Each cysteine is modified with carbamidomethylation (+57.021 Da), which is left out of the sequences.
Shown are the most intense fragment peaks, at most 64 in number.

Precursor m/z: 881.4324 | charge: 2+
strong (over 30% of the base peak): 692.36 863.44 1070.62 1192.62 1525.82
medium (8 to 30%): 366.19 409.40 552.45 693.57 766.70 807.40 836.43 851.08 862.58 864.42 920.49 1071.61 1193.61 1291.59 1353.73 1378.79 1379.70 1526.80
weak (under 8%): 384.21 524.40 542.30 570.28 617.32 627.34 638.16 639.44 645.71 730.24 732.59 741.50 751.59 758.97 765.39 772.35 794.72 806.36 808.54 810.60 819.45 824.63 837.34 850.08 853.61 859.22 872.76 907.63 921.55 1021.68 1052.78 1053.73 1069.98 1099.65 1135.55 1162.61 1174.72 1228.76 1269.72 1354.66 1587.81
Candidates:
1. HVFSVGNTLDPADAYR: almost certain
Mods: none | Molecular formula: C78H116N22O25 | Calculated mass: 1760.8482 Da | Matched intensity: 63% | Bonds covered: 12 of 15 | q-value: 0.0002 | Organism: Myxococcus xanthus | Observed mass: 1760.850 Da | Order taken from the database: H1-V2, P11-A12, A14-Y15
Identified fragments: 409.40 is y3 +AYR, 524.40 is y4 +D, 692.36 is y6 +PA, 807.40 is y7 +D, 920.49 is y8 +L, 1021.68 is y9 +T, 1135.55 is y10 +N, 1192.62 is y11 +G, 1291.59 is y12 +V, 1378.79 is y13 +S, 1525.82 is y14 +F, 384.21 is b3 +HVF, 570.28 is b5 +SV, 627.34 is b6 +G, 741.50 is b7 +N, 1070.62 is b10 +TLD, 1353.73 is b13 +PAD, 1587.81 is b15 +AY, 1174.72 is y11-H2O, 366.19 is b3-H2O, 552.45 is b5-H2O, 542.30 is a5, 808.54 is y7 13C, 921.55 is y8 13C, 1071.61 is b10 13C, 1193.61 is y11 13C, 1354.66 is b13 13C, 1379.70 is y13 13C, 1526.80 is y14 13C

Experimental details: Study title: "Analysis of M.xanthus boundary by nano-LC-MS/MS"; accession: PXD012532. The biological material was derived from Myxococcus xanthus DK 1622. Sample conditions: strain: DK1622; material: colony cells from interaction zone; medium: CTT agar (1.5%); pairing: wild type with wild type (non-boundary); genotype: wild type. Proteins were proteolysed with trypsin. Peptides were fragmented with CID and the spectra were recorded on LTQ Orbitrap Velos. Low-resolution MS/MS; allow 0.5 m/z on fragment masses.